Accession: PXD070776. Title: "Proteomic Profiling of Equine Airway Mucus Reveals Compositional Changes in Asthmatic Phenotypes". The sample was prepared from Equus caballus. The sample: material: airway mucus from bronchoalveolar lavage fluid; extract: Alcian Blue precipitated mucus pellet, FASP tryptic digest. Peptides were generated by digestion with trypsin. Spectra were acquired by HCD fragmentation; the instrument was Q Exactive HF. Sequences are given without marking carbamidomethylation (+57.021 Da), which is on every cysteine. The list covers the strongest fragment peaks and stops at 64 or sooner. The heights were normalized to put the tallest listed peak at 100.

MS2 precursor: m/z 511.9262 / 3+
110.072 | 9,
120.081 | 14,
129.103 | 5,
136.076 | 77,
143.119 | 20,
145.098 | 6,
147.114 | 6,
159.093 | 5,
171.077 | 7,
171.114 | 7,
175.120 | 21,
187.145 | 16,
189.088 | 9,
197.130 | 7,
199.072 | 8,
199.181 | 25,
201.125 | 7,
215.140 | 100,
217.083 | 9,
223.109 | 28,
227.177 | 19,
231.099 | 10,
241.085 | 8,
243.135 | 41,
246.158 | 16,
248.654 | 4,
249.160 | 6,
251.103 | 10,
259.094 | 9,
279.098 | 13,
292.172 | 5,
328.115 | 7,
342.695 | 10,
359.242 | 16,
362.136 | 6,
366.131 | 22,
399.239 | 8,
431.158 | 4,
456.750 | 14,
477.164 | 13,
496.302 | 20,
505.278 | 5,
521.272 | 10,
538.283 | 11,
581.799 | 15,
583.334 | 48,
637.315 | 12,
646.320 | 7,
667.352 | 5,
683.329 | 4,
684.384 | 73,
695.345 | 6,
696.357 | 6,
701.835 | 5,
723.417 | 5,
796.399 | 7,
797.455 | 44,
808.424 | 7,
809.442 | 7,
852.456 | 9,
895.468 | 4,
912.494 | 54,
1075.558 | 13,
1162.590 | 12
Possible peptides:
1. LEESYDLTSHLAR (prob. 99%)
Modified residues: none
Formula: C66H104N18O24
Calculated mass: 1532.7471 Da
Share of listed intensity explained: 72%
Cleavages seen: 11 of 12
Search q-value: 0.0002
Precursor neutral mass: 1532.757 Da
Assigned peaks: 110.072 -> immonium H, 136.076 -> immonium Y, 171.077 -> internal TS-H2O, 175.120 -> y1, 189.088 -> internal TS, 199.072 -> internal ES-H2O, 215.140 -> a2, 217.083 -> internal ES, 223.109 -> internal SY-CO, 231.099 -> internal EE-CO, 241.085 -> internal EE-H2O, 243.135 -> b2, 246.158 -> y2, 248.654 -> y4 2+, 251.103 -> internal SY, 259.094 -> internal EE, 279.098 -> internal YD, 292.172 -> y5 2+, 342.695 -> y6 2+, 359.242 -> y3, 366.131 -> internal SYD, 399.239 -> y7 2+, 456.750 -> y8 2+, 496.302 -> y4, 538.283 -> y9 2+, 581.799 -> y10 2+, 583.334 -> y5, 637.315 -> y11-H2O 2+, 646.320 -> y11 2+, 667.352 -> y6-NH3, 684.384 -> y6, 701.835 -> y12-H2O 2+, 895.468 -> y8-NH3, 912.494 -> y8, 1075.558 -> y9, 1162.590 -> y10